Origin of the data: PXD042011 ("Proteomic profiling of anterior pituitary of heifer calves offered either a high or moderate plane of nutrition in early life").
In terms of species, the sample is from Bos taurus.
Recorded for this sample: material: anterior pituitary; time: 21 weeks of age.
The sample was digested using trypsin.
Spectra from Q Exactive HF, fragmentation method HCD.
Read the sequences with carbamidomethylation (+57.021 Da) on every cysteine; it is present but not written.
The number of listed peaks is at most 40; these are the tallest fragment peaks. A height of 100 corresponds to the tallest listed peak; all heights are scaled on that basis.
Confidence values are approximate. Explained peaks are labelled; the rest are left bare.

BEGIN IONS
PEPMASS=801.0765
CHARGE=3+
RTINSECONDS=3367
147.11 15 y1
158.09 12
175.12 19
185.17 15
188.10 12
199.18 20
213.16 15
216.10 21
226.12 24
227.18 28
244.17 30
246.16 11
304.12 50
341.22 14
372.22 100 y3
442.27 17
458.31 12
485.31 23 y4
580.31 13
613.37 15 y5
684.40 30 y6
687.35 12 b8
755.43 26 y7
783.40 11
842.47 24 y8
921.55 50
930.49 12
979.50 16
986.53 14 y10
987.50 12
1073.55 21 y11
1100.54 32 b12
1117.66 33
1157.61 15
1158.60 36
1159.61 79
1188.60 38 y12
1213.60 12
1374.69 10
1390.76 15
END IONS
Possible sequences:
1. GAHPGPGLLDNAIDSGSSAAQLPQK	high
Elemental formula: C102H165N31O36
Error: +1.8 ppm
Protein match: Syndecan (SDC3, A0AAA9SMH7)
Species: Bos taurus
Neutral mass: 2400.208 Da